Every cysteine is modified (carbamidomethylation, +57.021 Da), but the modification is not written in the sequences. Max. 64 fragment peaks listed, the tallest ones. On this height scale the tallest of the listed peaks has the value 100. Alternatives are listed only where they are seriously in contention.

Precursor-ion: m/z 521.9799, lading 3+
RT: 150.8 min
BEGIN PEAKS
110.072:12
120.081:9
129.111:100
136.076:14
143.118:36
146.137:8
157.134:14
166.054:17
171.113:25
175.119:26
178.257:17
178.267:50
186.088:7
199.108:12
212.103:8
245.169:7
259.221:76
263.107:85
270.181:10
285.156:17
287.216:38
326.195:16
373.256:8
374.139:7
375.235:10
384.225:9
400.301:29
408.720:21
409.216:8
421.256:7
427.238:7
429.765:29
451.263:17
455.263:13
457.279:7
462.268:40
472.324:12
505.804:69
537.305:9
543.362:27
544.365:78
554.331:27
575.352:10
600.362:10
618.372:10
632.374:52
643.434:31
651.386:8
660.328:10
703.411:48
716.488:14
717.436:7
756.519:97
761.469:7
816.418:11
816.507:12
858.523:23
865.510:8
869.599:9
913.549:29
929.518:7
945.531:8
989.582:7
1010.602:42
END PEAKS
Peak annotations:
y10^2: 505.804
y6: 632.374
y7: 703.411
y10: 1010.602
y4: 462.268
a2: 143.118
y9: 913.549
b6: 554.331
y1: 175.119
b2: 171.113
internal VAN: 285.156
b5: 455.263
y3: 375.235
b3: 270.181
y5: 575.352
b6-NH3: 537.305
internal VVAN: 384.225
b7: 651.386
y9^2: 457.279
b11: 989.582
Interpretation: AVVANVPPLAGLSLSR [99%]
Elemental formula: C70H122N20O20
Calculated monoisotopic mass: 1562.9144 Da
Precursor mass error: +2.2 ppm
Bonds covered: 11 of 15
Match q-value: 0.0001
Precursor neutral mass: 1562.918 Da
Order not fixed by the main ion series: A1-V2, A4-N5, P8-L9, L14-S15

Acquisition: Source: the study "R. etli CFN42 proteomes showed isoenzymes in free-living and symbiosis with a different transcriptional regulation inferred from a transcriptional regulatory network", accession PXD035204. Organism: Rhizobium etli CFN 42. Sample conditions: strain: CFN42; material: free-living cells; setting: free-living culture; time: 6 h growth; medium: minimal medium with ammonium chloride and succinate. Digest: trypsin. Fragmentation by HCD; spectra measured on LTQ.